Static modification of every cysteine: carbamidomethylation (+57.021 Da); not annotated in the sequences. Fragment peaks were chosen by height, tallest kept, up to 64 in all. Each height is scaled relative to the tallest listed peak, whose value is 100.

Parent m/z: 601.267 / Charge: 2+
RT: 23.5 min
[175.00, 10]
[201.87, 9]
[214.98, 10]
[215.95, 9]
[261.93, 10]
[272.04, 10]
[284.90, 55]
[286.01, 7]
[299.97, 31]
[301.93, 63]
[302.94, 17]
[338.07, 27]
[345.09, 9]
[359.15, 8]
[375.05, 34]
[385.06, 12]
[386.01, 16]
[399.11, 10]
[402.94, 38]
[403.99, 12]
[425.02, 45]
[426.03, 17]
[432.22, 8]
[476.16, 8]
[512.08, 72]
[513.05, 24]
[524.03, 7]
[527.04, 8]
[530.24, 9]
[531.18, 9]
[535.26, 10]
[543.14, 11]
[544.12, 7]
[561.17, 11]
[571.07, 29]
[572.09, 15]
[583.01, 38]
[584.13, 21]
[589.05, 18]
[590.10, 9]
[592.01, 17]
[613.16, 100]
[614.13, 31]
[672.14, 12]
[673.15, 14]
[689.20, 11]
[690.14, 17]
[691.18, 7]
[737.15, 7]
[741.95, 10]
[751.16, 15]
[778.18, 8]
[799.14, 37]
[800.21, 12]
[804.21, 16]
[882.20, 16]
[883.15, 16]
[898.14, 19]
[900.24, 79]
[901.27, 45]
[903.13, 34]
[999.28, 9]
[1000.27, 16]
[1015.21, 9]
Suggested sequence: WDTWTSSYR
Match confidence: confident
PTMs: none
Monoisotopic mass: 1200.5200 Da
Explained intensity: 61%
Protein match: Beta-crystallin B1 (Crybb1, Q9WVJ5)
Position in protein: 122-130
Taxon: Mus musculus
Measured neutral mass: 1200.519 Da
Stretches of unproven order: none
Ion assignments: y1 (175.00), b2 (301.93), y2 (338.07), a3 (375.05), b3-H2O (385.06), b3 (402.94), b3 M+1 (403.99), y3 (425.02), y3 M+1 (426.03), y4 (512.08), y4 M+1 (513.05), b4-H2O (571.07), b4-H2O M+1 (572.09), b4 (589.05), b4 M+1 (590.10), precursor-H2O 2+ (592.01), y5 (613.16), y5 M+1 (614.13), b5-H2O (672.14), b5 (690.14), b5 M+1 (691.18), y6 (799.14), y6 M+1 (800.21), y7-H2O (882.20), y7 (900.24), y7 M+1 (901.27), a8 (999.28), y8 (1015.21)

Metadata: Sample organism: Mus musculus. Digestion of the proteins employed trypsin. The instrument used was LTQ Orbitrap Velos. The fragment scans are low resolution (about ±0.5 m/z).